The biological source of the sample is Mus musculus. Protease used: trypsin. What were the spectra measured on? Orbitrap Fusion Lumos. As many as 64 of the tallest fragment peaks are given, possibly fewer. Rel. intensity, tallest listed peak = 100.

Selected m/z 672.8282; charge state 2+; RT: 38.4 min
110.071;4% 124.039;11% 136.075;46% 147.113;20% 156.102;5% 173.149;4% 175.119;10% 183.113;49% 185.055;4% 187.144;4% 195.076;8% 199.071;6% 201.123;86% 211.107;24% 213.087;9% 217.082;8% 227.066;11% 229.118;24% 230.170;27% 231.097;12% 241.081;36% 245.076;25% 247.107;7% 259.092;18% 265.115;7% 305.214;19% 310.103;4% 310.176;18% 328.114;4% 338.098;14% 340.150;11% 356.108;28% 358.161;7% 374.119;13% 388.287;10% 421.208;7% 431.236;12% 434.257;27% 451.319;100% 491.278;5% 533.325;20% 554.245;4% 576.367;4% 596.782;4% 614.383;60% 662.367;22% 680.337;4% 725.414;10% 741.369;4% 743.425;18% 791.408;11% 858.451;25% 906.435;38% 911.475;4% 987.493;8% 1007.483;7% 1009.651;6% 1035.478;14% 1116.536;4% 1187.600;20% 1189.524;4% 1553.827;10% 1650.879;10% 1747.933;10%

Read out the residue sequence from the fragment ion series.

Taking the precursor at m/z 672.8282 with its charge of 2+, we get a neutral mass of 1343.642 Da.

y series, reading in from the C-terminus, initial value water plus a proton (19.018):
y1 451.319: +432.301 = K(+304.21)
y2 614.383: +163.064 = Y
y3 743.425: +129.042 = E
y4 858.451: +115.026 = D
y5 987.493: +129.042 = E
y6 1116.536: +129.043 = E
How far from the last y ion to MH+? 228.11 = possibly D + L/I, or E + V, or M + P

b ladder, read from the N-terminal end, beginning with a proton (1.007):
b2 229.118: +228.111 = possibly D + L/I, or E + V, or M + P
b3 358.161: +129.043 = E

The steps fix {228.111}EEDEYK(+304.21), where a mass stands for residues that they leave open.

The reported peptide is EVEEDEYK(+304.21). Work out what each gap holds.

228.111 Da is EV, whose residues add up to 228.111.
The peptide's calculated mass is 1343.642 Da.

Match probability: 0.99
Assignments: Imm-Y at 136.075, a(2) at 201.123, b(2)-H2O at 211.107, b(2) at 229.118, cleaved tag at 305.214, b(3)-H2O at 340.150, int. EED-H2O at 356.108, b(3) at 358.161, int. EED at 374.119, y(1) at 451.319, y(2) at 614.383, y(3)-H2O at 725.414, y(3) at 743.425, y(4) at 858.451, y(5) at 987.493, y(6) at 1116.536